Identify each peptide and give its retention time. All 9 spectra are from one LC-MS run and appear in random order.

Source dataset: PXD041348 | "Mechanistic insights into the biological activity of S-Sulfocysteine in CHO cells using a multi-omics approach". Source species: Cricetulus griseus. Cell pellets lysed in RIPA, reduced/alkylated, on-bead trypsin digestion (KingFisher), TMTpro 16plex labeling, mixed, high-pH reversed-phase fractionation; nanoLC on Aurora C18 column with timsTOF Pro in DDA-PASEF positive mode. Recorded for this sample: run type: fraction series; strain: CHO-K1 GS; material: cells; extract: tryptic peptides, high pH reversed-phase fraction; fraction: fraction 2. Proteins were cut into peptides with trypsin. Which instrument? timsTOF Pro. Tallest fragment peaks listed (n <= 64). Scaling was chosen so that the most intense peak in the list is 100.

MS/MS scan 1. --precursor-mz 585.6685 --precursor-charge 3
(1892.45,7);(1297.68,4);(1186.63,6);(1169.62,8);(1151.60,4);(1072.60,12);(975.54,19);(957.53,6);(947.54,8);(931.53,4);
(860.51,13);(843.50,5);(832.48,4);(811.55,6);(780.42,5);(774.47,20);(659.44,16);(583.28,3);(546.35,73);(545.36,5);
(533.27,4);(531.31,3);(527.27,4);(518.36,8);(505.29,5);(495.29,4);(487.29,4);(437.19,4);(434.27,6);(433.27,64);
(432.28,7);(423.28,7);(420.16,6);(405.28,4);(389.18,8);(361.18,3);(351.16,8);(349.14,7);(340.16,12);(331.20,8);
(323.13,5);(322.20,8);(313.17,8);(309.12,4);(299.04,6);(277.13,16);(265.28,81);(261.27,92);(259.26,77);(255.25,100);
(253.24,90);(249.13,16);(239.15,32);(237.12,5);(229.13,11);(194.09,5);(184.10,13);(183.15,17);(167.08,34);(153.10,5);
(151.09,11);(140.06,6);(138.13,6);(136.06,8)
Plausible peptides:
- [TMTpro]-QLIDSNPNQPLVI [99%]
Fragment ions:
- b2, 546.35
- b1, 433.27
- b4, 774.47
- b6, 975.54
- b3, 659.44
- b7, 1072.60
- a6, 947.54
- a2, 518.36
- b8-NH3, 1169.62
- b6-H2O, 957.53
- b8, 1186.63
- b5-H2O, 843.50
- a1, 405.28
- b9-NH3, 1297.68
Recorded at 142.3 min

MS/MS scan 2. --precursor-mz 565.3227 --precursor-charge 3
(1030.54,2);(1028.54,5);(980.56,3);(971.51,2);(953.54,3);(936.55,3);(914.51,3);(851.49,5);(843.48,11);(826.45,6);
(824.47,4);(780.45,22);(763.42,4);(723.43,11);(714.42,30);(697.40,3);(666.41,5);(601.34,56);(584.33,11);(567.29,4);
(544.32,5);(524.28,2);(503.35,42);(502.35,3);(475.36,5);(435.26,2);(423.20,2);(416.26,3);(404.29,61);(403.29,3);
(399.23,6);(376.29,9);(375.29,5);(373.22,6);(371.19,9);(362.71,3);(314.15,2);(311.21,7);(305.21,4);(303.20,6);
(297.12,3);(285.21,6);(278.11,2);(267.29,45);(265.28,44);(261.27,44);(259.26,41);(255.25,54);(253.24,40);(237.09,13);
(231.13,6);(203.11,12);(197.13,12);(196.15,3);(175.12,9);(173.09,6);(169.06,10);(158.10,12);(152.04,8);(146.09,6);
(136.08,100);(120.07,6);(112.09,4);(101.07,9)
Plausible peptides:
- [TMTpro]-VVYGGAEIGQQIR [99%]
Fragment ions:
- Imm-Y, 136.08
- b1, 404.29
- y5, 601.34
- b2, 503.35
- y6, 714.42
- b5, 780.45
- y1-NH3, 158.10
- b4, 723.43
- y7, 843.48
- a1, 376.29
- GAEI internal, 371.19
- Imm-Q, 101.07
- y3-NH3, 399.23
- y7-NH3, 826.45
- y10, 1028.54
- b3, 666.41
- y4, 544.32
- b6, 851.49
- a2, 475.36
- whole tag, 305.21
- Imm-R-NH3, 112.09
- y8, 914.51
- y3, 416.26
- y6-NH3, 697.40
- YGG internal, 278.11
- y9, 971.51
Recorded at 96.6 min

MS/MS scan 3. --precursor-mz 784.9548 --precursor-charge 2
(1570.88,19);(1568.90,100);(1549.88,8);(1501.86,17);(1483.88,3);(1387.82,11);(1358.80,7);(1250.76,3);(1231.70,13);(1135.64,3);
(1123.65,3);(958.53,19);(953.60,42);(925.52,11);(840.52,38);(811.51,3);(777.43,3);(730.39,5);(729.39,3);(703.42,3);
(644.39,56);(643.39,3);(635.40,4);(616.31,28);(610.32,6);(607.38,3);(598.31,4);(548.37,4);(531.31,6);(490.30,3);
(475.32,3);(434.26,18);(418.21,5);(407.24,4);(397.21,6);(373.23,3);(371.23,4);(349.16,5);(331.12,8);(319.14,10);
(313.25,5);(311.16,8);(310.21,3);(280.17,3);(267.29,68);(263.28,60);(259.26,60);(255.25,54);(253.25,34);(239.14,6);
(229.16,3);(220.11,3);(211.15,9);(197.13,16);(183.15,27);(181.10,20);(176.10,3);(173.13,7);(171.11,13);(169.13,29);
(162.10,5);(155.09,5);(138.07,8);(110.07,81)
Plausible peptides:
- [TMTpro]-EPIPVLPTVHY [99%]
Fragment ions:
- prec, 1568.90
- Imm-H, 110.07
- b3, 644.39
- b6, 953.60
- b5, 840.52
- y5, 616.31
- b1, 434.26
- b10, 1387.82
- y8, 925.52
- y2, 319.14
- b2, 531.31
- y3, 418.21
- PVLPTV internal, 607.38
- b9, 1250.76
- IPV internal, 310.21
- y10, 1135.64
- y6, 729.39
Recorded at 130.7 min

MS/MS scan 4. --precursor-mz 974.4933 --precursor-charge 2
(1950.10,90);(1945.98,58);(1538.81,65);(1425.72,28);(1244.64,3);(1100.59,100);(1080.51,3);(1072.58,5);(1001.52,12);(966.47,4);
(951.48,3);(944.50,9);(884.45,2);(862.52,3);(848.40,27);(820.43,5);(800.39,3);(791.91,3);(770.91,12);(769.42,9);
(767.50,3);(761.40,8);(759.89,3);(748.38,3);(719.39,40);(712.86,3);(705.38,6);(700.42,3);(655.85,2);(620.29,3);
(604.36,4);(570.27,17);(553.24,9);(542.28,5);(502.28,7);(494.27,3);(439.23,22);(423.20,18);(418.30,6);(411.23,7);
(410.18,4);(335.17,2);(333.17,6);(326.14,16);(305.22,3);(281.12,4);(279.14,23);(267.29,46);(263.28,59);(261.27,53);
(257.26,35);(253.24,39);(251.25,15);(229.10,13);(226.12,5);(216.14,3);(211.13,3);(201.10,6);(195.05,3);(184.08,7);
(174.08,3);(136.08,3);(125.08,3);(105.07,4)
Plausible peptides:
- [TMTpro]-IGEDPQGVPNNLMPY [99%]
Fragment ions:
- b8, 1100.59
- b12, 1538.81
- b4, 719.39
- b11, 1425.72
- y7, 848.40
- y2, 279.14
- PNNL internal, 439.23
- PNNLM internal, 570.27
- PNN internal, 326.14
- b7, 1001.52
- b6, 944.50
- b1, 418.30
- b3, 604.36
- y3, 410.18
- Imm-Y, 136.08
- y5-NH3, 620.29
Recorded at 138.4 min

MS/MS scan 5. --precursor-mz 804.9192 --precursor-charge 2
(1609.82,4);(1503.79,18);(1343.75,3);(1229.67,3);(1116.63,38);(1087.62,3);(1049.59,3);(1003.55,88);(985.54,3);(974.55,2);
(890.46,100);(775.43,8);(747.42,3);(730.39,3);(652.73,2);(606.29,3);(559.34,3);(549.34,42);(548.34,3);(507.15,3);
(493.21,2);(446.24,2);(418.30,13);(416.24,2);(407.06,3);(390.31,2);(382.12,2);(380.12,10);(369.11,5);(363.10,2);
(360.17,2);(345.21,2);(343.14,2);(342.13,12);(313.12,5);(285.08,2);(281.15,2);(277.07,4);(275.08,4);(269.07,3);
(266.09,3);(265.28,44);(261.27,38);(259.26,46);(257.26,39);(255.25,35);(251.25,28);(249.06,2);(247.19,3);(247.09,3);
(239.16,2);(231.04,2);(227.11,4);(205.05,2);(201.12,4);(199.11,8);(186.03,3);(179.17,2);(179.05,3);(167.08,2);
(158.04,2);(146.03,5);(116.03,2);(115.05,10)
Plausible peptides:
- [TMTpro]-IMPEDIIINC[Carbamidomethyl]S [99%]
Fragment ions:
- b5, 890.46
- b6, 1003.55
- b2, 549.34
- b7, 1116.63
- b10, 1503.79
- b1, 418.30
- PED internal, 342.13
- y3, 380.12
- b4, 775.43
- b6-H2O, 985.54
- b9, 1343.75
- y5, 606.29
- a1, 390.31
- y3-NH3, 363.10
- y4, 493.21
Recorded at 148.9 min

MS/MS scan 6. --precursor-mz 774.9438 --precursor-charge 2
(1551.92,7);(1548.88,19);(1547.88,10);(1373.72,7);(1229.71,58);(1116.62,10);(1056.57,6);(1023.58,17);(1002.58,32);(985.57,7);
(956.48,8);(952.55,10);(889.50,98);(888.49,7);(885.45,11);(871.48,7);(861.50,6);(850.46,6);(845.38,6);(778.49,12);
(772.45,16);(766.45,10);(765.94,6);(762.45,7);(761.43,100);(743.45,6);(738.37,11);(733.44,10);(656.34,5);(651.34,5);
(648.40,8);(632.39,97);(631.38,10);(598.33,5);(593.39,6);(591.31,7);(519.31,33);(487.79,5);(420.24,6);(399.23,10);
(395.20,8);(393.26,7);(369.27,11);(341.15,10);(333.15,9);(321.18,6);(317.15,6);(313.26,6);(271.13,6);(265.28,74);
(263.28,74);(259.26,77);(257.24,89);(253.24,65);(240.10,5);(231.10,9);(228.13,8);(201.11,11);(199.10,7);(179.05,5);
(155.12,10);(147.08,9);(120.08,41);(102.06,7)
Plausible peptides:
- [TMTpro]-DVIEQLNLVTT [99%]
Fragment ions:
- b4, 761.43
- b5, 889.50
- b3, 632.39
- b8, 1229.71
- b2, 519.31
- b6, 1002.58
- prec, 1548.88
- prec-H2O²⁺ 13C, 766.45
- b7, 1116.62
- a4, 733.44
- b5-H2O, 871.48
- a5, 861.50
- b1, 420.24
- prec-H2O²⁺, 765.94
Recorded at 147.8 min

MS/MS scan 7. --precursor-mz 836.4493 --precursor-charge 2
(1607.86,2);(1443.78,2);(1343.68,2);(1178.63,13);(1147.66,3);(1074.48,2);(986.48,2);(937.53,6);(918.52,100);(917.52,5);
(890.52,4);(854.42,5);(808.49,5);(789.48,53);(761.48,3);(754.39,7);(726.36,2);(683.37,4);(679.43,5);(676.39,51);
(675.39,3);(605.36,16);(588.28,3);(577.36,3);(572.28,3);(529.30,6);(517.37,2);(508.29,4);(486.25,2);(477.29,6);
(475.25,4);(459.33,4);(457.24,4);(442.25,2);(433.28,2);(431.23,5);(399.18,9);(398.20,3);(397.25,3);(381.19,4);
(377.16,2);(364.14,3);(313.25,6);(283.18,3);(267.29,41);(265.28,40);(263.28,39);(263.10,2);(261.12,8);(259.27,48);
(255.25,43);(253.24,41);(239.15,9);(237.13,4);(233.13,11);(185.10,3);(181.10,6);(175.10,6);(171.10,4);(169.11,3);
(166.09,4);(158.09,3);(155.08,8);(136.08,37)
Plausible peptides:
- [TMTpro]-TAQAIEPYITNF [99%]
Fragment ions:
- b6, 918.52
- b5, 789.48
- b4, 676.39
- Imm-Y, 136.08
- b3, 605.36
- b8, 1178.63
- b2, 477.29
- y1, 166.09
- a6, 890.52
- PYIT internal, 475.25
- a5, 761.48
- a3, 577.36
- y2-NH3, 263.10
Recorded at 144.0 min

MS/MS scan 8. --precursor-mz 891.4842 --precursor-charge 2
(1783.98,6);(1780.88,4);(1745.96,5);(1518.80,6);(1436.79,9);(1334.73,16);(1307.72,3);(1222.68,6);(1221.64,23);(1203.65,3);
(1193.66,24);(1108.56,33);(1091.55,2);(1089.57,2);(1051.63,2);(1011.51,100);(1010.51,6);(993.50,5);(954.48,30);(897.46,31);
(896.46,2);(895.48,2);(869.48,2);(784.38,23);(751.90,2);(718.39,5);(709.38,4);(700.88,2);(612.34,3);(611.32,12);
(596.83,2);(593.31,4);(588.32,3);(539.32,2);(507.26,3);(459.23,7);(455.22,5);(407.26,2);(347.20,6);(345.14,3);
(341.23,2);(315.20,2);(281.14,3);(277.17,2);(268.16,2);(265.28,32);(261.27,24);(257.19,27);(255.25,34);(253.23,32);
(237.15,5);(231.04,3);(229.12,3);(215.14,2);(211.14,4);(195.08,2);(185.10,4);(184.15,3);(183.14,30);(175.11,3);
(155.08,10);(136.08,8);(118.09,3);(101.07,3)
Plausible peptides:
- [TMTpro]-GSYGDLGGPIITTQV [99%]
Fragment ions:
- b8, 1011.51
- b9, 1108.56
- b6, 897.46
- b7, 954.48
- a10, 1193.66
- b10, 1221.64
- b5, 784.38
- b11, 1334.73
- GP internal, 155.08
- Imm-Y, 136.08
- b13-H2O, 1518.80
- b8-H2O, 993.50
- PI internal, 211.14
- b10-H2O, 1203.65
- y2-NH3, 229.12
- y1, 118.09
- Imm-Q, 101.07
- IT internal, 215.14
Recorded at 134.0 min

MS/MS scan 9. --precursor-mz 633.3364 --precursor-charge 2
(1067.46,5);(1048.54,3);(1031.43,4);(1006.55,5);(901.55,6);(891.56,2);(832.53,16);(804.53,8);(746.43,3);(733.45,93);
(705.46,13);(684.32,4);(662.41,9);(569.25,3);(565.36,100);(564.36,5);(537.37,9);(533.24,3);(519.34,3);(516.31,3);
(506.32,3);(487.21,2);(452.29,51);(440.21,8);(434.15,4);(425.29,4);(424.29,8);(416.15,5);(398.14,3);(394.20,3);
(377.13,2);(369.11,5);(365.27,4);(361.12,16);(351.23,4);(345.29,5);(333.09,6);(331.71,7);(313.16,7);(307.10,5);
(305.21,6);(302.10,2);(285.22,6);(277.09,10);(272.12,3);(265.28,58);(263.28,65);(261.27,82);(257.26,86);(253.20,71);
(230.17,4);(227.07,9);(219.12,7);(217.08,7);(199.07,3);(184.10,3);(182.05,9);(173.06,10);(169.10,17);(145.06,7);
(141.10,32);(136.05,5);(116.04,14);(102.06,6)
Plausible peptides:
- [TMTpro]-FLPAVGDEN [98%]
Fragment ions:
- b2, 565.36
- b4, 733.45
- b1, 452.29
- b5, 832.53
- a4, 705.46
- a2, 537.37
- b3, 662.41
- a1, 424.29
- a5, 804.53
- Imm-E, 102.06
- whole tag, 305.21
- y4-H2O, 416.15
- y4, 434.15
- VGD internal, 272.12
- GDE internal, 302.10
- y3, 377.13
Recorded at 123.1 min